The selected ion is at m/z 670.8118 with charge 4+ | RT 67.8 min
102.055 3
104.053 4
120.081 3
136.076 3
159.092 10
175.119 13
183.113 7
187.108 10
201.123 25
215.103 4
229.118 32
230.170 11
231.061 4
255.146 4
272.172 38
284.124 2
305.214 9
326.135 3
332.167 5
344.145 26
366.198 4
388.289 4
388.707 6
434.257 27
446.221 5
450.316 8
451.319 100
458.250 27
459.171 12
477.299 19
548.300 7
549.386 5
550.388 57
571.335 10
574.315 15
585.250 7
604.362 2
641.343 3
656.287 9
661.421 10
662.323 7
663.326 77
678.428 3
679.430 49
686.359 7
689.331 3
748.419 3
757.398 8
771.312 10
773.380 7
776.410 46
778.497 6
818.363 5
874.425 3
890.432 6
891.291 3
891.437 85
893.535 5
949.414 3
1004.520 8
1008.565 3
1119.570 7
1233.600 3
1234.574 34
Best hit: [+304.2071]-IGEVHEGTATMDWMEQEQER [90%]
Theoretical neutral mass: 2679.2230 Da
Explained intensity: 6%
Bond coverage: 4 of 19
Neutral mass: 2679.218 Da
Stretches of unproven order: I1-E3, V4-D12, W13-M14, E15-E19
Matched peaks: 102.055 imm. E | 104.053 imm. M | 159.092 imm. W | 175.119 y1 | 305.214 intact tag | 604.362 b3 | 641.343 b10-H2O++ | 773.380 b12++ | 818.363 y6
Likely co-fragmented peptide: [+304.2071]-ENDIDLDDVEVK[+304.2071] (3+, m/z 671.36): 451.319 y1 | 548.300 b2 | 550.388 y2 | 663.326 b3 | 679.430 y3 | 776.410 b4 | 778.497 y4 | 891.437 b5 | 1004.520 b6 | 1234.574 b8

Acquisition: Sample: Arabidopsis thaliana. Sample details: material: seedlings; medium: MS solid medium. Digestion: trypsin. Instrument: Q Exactive HF; fragmentation: HCD.